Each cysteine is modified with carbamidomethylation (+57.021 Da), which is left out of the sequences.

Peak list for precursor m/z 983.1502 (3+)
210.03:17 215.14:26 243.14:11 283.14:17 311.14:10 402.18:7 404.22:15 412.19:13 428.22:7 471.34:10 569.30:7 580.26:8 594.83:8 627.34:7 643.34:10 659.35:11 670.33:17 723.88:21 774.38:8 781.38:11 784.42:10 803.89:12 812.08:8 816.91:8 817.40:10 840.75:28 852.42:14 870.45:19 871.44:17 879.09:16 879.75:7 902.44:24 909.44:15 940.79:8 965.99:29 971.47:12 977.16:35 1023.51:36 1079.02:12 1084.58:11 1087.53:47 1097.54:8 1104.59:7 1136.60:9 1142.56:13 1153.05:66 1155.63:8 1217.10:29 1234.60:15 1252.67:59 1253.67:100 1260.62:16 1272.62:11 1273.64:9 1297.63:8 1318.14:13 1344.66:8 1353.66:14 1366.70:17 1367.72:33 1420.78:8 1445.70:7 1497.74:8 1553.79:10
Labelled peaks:
| m/z | ion |
|---|---|
| 404.22 | y4 |
| 594.83 | y11^2 |
| 659.35 | y12^2 |
| 723.88 | y13^2 |
| 781.38 | y14^2 |
| 816.91 | y15^2 |
| 852.42 | y16^2 |
| 909.44 | y17^2 |
| 965.99 | y18^2 |
| 1023.51 | y19^2 |
| 1087.53 | y20^2 |
| 1153.05 | y21^2 |
| 1217.10 | y22^2 |
| 1260.62 | y23^2 |
| 243.14 | b2 |
| 428.22 | b4 |
| 643.34 | b6 |
| 774.38 | b7 |
| 902.44 | b8 |
| 1272.62 | b23^2 |
| 1079.02 | y20-NH3^2 |
| 1344.66 | y25-NH3^2 |
| 1297.63 | b12-H2O |
| 215.14 | a2 |
| 977.16 | precursor-H2O^3 |
Possible identities:
1. EIANSKMQDLNAADEEAAMRIIEGTAR	99%
Mods: none
Formula: C120H203N37O45S2
Calculated mass: 2946.4175 Da
Explained intensity: 44%
Species: Staphylococcus aureus
Observed mass: 2946.429 Da

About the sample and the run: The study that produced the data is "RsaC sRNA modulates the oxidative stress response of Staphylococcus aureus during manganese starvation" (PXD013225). Species: Staphylococcus aureus. Experimental condition: material: cytoplasmic proteins; method: label-free nanoLC-MS/MS. The sample was digested using trypsin.